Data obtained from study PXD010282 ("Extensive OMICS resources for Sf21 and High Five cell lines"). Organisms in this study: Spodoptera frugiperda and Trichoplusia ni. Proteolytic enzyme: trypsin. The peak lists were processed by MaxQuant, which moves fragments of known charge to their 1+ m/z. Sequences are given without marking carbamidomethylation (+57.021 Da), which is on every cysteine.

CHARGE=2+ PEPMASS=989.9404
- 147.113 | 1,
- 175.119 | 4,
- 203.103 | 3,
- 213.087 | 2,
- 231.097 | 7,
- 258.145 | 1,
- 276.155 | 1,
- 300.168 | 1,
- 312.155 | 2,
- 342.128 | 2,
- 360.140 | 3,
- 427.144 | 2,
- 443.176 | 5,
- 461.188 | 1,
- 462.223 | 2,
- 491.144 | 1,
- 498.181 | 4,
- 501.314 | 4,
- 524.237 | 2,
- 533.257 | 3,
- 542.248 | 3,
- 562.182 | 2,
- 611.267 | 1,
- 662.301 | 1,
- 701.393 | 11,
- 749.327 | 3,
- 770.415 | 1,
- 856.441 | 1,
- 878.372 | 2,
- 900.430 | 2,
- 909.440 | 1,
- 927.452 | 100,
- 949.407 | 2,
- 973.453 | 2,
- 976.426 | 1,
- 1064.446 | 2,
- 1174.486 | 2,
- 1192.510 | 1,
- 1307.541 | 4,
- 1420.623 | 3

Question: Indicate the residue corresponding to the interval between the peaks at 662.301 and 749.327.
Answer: With a residue mass of 87.032, serine (S) matches the gap of 87.026.

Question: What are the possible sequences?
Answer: TEETVIDQNAESEAGEEK (confidence 99%)

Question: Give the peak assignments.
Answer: {"y1": 147.113, "y2": 276.155, "y4": 462.223, "y5": 533.257, "y6": 662.301, "y7": 749.327, "y8": 878.372, "y9": 949.407, "b2": 231.097, "b3": 360.140, "b4": 461.188, "y2-H2O": 258.145, "y11-NH3": 1174.486, "b2-H2O": 213.087, "b3-H2O": 342.128, "b4-H2O": 443.176, "b5-H2O": 542.248, "a2": 203.103}

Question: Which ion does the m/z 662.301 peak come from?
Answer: Peak m/z 662.301 -> y6: the last 6 residues (EAGEEK), charge 1+.

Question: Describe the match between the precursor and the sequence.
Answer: Against the calculated m/z of 989.9398, the error is +0.6 ppm.

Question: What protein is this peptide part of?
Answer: Hypoxia up-regulated protein 1 (LOC126910758, A0A9R0DNN6, Spodoptera frugiperda), residues 866 to 883; number of other genes with the same peptide: 1.